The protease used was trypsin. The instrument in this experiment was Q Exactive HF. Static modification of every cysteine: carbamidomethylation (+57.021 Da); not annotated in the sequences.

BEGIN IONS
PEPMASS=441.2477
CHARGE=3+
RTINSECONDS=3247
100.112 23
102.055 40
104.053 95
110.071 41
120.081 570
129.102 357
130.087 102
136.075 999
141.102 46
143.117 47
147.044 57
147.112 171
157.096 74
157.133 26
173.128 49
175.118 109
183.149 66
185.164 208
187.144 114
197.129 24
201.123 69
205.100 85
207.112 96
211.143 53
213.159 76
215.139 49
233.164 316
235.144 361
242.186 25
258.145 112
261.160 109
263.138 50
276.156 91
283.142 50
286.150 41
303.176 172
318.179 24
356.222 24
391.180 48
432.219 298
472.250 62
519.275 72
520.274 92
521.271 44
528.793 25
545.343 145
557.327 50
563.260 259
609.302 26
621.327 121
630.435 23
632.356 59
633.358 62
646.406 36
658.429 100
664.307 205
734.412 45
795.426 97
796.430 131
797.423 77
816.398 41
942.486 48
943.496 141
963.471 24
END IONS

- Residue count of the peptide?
  Length: 11 residues.

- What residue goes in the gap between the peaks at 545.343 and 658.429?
  For a gap of 113.086, the match is leucine or isoleucine (L/I), with residue mass 113.084.

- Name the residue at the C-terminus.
  It is arginine (R).

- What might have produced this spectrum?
  KVLFGLTMEQR
Assignment confidence: 99%

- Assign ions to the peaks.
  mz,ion
102.055,imm(E)
104.053,imm(M)
120.081,imm(F)
175.118,y(1)
211.143,b(2)-NH3
286.150,y(2)-NH3
303.176,y(2)
318.179,LFG internal
432.219,y(3)
545.343,b(5)
563.260,y(4)
630.435,a(6)
658.429,b(6)
664.307,y(5)
816.398,y(7)-H2O
963.471,y(8)-H2O
Probably mixed in: YVIFYIKDEK (3+, m/z 439.91): y(1) 147.112, b(2) 263.138, y(2) 276.156, y(3) 391.180, y(4) 519.275, y(5) 632.356, y(6) 795.426, y(7) 942.486